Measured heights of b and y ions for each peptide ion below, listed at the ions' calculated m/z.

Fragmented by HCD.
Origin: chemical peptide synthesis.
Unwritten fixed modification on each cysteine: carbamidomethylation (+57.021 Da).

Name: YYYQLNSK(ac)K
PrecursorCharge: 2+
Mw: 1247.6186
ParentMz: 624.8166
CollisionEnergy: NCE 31
mz: [147.113, 317.218, 327.134, 404.250, 461.753, 490.197, 518.293, 618.256, 631.377, 759.436, 922.499, 1085.563]
intensity: [0.040, 0.130, 0.460, 0.200, 0.050, 0.040, 0.310, 0.020, 0.500, 0.290, 1.000, 0.180]
ann: ["y1", "y2", "b2", "y3", "y7^2", "b3", "y4", "b4", "y5", "y6", "y7", "y8"]

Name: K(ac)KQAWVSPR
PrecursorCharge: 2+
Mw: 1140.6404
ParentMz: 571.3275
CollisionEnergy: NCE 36
mz: [175.119, 272.172, 299.208, 359.204, 427.266, 458.272, 486.275, 498.303, 644.352, 684.383, 715.389, 783.451, 843.447, 971.542]
intensity: [0.140, 0.090, 0.270, 0.190, 0.120, 0.170, 0.120, 0.030, 0.250, 0.030, 0.510, 0.030, 1.000, 0.150]
ann: ["y1", "y2", "b2", "y3", "b3", "y4", "y8^2", "b4", "y5", "b5", "y6", "b6", "y7", "y8"]

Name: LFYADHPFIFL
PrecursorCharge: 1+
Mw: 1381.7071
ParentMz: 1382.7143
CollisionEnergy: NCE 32
mz: [261.160, 279.170, 424.223, 495.260, 610.287, 636.376, 747.346, 773.434, 844.399, 991.467, 1104.551, 1251.620]
intensity: [0.260, 0.070, 0.100, 0.100, 0.210, 0.220, 1.000, 0.120, 0.200, 0.490, 0.360, 0.150]
ann: ["b2", "y2", "b3", "b4", "b5", "y5", "b6", "y6", "b7", "b8", "b9", "b10"]

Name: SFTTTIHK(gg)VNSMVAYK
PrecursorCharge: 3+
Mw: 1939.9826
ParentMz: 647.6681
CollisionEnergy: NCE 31
mz: [147.113, 235.108, 310.176, 336.155, 381.213, 480.282, 611.322, 645.835, 698.354, 702.377, 752.901, 780.896, 803.424, 812.397, 853.948, 911.466, 1153.603, 1290.662]
intensity: [0.220, 0.340, 0.190, 0.080, 0.180, 0.050, 0.080, 0.290, 0.100, 0.090, 0.190, 0.040, 0.350, 0.150, 1.000, 0.150, 0.100, 0.080]
ann: ["y1", "b2", "y2", "b3", "y3", "y4", "y5", "y10^2", "y6", "y11^2", "y12^2", "b13^2", "y13^2", "y7", "y14^2", "y8", "y9", "y10"]

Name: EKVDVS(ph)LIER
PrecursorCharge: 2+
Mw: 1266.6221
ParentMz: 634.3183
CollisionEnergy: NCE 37
mz: [175.119, 258.145, 304.162, 357.213, 417.246, 472.240, 530.330, 697.328, 911.423, 1010.492]
intensity: [1.000, 0.310, 0.410, 0.750, 0.310, 0.130, 0.400, 0.120, 0.080, 0.140]
ann: ["y1", "b2", "y2", "b3", "y3", "b4", "y4", "y5", "y7", "y8"]

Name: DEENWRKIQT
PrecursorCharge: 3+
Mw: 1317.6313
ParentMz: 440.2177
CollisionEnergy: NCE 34
mz: [120.066, 245.077, 248.124, 323.206, 361.208, 374.119, 416.245, 473.267, 489.303, 536.265, 537.788, 602.309, 645.404, 830.343, 831.484, 945.526]
intensity: [0.810, 0.590, 0.340, 0.070, 0.040, 0.040, 0.310, 0.660, 0.080, 0.020, 1.000, 0.190, 0.150, 0.030, 0.160, 0.060]
ann: ["y1", "b2", "y2", "y5^2", "y3", "b3", "y6^2", "y7^2", "y4", "b8^2", "y8^2", "y9^2", "y5", "b6", "y6", "y7"]